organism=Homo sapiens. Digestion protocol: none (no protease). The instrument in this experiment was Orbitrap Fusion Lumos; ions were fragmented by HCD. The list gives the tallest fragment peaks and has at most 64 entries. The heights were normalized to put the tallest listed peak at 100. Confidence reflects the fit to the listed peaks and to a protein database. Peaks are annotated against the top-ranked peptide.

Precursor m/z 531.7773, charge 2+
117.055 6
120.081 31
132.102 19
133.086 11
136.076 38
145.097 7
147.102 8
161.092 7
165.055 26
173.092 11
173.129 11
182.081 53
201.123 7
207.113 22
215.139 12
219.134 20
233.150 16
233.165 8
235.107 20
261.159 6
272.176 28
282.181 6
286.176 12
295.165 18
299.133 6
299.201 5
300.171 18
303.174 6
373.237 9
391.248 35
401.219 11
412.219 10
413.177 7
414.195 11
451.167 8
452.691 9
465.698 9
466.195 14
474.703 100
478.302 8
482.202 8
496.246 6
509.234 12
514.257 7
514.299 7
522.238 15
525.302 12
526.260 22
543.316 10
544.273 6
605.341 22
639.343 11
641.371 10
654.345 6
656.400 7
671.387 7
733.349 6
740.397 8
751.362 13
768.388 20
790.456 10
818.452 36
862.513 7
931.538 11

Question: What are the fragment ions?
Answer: y1 at 182.081; y2 at 295.165; b3 at 299.133; b4 at 413.177; b5 at 526.260; b6 at 639.343; b7 at 768.388; b5-NH3 at 509.234; b7-NH3 at 751.362; a7 at 740.397; PSNL internal at 412.219; PSNLL internal at 525.302; PSNLLE internal at 654.345; Y immonium at 136.076

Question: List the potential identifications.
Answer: NPSNLLELY, 99%